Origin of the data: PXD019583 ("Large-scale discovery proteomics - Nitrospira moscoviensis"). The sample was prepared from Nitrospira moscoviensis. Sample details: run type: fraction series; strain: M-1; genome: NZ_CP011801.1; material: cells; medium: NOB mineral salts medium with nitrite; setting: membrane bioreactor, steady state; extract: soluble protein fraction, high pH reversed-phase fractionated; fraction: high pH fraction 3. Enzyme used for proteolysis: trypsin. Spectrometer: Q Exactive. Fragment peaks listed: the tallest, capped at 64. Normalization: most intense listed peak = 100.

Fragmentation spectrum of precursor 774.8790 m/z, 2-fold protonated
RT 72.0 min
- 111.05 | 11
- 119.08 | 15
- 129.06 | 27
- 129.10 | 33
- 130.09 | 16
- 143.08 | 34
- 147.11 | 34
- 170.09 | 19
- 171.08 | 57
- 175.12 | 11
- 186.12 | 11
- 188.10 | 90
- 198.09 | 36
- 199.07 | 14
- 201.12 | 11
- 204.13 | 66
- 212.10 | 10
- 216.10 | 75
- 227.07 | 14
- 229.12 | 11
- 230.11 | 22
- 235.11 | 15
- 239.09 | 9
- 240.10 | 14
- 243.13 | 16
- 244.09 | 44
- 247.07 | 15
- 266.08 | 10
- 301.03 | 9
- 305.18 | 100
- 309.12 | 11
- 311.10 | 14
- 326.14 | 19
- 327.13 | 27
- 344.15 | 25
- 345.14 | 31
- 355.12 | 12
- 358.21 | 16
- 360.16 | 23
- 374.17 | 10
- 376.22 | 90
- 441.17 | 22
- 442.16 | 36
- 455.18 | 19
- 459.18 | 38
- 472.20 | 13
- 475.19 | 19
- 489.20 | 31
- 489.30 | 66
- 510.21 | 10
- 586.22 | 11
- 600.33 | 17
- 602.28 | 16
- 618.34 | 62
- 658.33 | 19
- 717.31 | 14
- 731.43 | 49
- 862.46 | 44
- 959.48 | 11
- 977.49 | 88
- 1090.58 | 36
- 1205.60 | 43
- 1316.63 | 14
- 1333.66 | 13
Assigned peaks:
- y3, 305.18
- a2, 188.10
- y4, 376.22
- y9, 977.49
- b2, 216.10
- y2, 204.13
- y5, 489.30
- y6, 618.34
- y7, 731.43
- int(QD), 244.09
- y8, 862.46
- y11, 1205.60
- b4, 459.18
- b2-H2O, 198.09
- y10, 1090.58
- b4-NH3, 442.16
- y1, 147.11
- y1-H2O, 129.10
- int(TQD), 345.14
- int(DMIE), 489.20
- b3-NH3, 327.13
- int(IDM), 360.16
- b4-H2O, 441.17
- int(TQ), 230.11
- y12-H2O++, 658.33
- int(DIDM), 475.19
- b3-H2O, 326.14
- y6-H2O, 600.33
- y1-NH3, 130.09
- y4-H2O, 358.21
- int(IE), 243.13
- int(DM), 247.07
- y12-NH3, 1316.63
- b2-NH3, 199.07
- y12, 1333.66
- int(QDID), 472.20
- y2-H2O, 186.12
- int(DI), 229.12
- int(DI-CO), 201.12
- y9-H2O, 959.48
- int(TQ-H2O), 212.10
- int(MIE), 374.17
First choice: NTQDIDMIELATGK
Chance of being right: 99%
Chemical formula: C64H109N17O25S; Monoisotopic mass: 1547.7501 Da; Mass error: -4.3 ppm; Share of listed intensity explained: 79%; Backbone bonds with an ion: 12 of 13; Precursor neutral mass: 1547.743 Da; Stretches of unproven order: N1-T2